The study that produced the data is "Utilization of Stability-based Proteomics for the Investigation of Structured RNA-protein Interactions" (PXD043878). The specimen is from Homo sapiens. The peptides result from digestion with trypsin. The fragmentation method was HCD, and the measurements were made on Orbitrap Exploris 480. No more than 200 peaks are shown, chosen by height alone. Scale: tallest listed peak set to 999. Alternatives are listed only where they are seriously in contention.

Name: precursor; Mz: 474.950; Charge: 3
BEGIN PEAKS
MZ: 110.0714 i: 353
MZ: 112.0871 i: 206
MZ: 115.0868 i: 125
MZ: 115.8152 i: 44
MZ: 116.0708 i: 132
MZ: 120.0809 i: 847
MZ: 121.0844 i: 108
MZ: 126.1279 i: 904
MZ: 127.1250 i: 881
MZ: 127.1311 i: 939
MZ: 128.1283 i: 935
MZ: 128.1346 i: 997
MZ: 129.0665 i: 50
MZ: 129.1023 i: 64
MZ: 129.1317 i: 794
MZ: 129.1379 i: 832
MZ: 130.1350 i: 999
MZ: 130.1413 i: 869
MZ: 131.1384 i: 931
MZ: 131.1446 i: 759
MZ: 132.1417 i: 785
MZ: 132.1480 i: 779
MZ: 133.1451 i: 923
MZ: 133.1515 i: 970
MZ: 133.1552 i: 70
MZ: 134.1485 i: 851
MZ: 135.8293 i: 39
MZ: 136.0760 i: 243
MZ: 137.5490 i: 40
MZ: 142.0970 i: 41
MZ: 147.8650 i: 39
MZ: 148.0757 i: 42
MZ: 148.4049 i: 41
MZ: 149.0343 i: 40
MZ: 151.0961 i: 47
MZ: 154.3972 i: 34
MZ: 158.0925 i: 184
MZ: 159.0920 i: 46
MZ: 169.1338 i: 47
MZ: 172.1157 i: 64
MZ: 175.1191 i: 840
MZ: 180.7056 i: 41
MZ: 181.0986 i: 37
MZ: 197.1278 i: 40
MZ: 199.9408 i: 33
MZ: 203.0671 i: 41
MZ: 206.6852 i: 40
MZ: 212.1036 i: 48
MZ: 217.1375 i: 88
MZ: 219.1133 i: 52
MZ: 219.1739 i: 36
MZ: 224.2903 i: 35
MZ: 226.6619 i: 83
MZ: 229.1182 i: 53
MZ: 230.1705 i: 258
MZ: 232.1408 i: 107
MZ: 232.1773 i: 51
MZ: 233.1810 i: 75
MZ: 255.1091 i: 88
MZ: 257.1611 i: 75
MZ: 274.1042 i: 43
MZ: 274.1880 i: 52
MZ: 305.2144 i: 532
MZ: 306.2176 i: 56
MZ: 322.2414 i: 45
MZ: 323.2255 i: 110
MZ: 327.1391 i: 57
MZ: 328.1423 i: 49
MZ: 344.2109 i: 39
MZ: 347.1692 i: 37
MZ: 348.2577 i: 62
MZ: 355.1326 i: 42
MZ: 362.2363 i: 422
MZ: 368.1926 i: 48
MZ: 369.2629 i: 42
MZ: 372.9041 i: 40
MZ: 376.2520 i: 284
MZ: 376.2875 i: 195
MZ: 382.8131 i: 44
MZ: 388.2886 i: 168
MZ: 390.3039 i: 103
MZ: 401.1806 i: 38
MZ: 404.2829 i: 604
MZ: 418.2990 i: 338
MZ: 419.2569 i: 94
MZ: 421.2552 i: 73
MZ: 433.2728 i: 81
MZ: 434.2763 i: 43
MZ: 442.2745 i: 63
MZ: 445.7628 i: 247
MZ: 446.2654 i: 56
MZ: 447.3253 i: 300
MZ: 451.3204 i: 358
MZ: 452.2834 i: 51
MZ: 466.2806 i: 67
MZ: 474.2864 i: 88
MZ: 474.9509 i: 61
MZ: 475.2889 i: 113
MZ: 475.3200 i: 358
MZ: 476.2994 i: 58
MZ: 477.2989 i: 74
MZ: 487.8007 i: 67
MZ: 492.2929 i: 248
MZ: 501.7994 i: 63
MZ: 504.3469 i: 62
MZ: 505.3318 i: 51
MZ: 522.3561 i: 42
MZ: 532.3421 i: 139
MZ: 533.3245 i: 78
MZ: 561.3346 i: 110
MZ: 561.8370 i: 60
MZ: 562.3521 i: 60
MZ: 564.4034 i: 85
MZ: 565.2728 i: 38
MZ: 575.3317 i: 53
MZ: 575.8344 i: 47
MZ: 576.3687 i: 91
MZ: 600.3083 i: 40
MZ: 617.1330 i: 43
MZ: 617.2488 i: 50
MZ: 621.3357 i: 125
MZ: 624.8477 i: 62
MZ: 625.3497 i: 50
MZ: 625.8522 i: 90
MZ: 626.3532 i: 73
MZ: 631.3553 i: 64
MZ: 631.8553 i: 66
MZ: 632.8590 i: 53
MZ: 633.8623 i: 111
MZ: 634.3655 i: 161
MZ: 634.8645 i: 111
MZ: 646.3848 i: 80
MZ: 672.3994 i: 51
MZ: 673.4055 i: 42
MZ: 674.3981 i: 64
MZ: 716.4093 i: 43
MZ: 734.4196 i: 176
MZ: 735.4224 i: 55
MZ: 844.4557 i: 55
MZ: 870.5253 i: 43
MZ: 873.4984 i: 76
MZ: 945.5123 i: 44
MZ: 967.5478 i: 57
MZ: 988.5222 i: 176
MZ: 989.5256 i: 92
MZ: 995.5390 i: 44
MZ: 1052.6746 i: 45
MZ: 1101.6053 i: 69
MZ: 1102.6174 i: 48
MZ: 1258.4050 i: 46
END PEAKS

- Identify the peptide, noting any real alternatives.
  [TMTpro]-IDRLEAFVR, 99%

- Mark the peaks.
  m/z 112.0871: imm. R-17
m/z 120.0809: imm. F
m/z 121.0844: imm. F isotope
m/z 126.1279: reporter
m/z 127.1250: reporter
m/z 127.1311: reporter
m/z 128.1283: reporter
m/z 128.1346: reporter
m/z 129.1317: reporter
m/z 129.1379: reporter
m/z 130.1350: reporter
m/z 130.1413: reporter
m/z 131.1384: reporter
m/z 131.1446: reporter
m/z 132.1417: reporter
m/z 132.1480: reporter
m/z 133.1451: reporter
m/z 133.1515: reporter
m/z 133.1552: reporter
m/z 134.1485: reporter
m/z 158.0925: y1-17
m/z 175.1191: y1
m/z 257.1611: y2-17
m/z 274.1880: y2
m/z 305.2144: whole tag
m/z 306.2176: whole tag isotope
m/z 390.3039: a1
m/z 418.2990: b1
m/z 421.2552: y3
m/z 445.7628: y7^2
m/z 446.2654: y7^2 isotope
m/z 466.2806: b5^2
m/z 474.9509: prec^3
m/z 492.2929: y4
m/z 501.7994: b6^2
m/z 505.3318: a2
m/z 533.3245: b2
m/z 575.3317: b7^2
m/z 575.8344: b7^2 isotope
m/z 621.3357: y5
m/z 672.3994: b3-17
m/z 673.4055: b3-17 isotope
m/z 716.4093: y6-18
m/z 734.4196: y6
m/z 735.4224: y6 isotope
m/z 873.4984: y7-17
m/z 988.5222: y8-17
m/z 989.5256: y8-17 isotope

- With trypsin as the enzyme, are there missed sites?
  n = 1; after R3.

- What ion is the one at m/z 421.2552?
  m/z 421.2552 is due to y3, that is, the last 3 residues (FVR), charge 1+.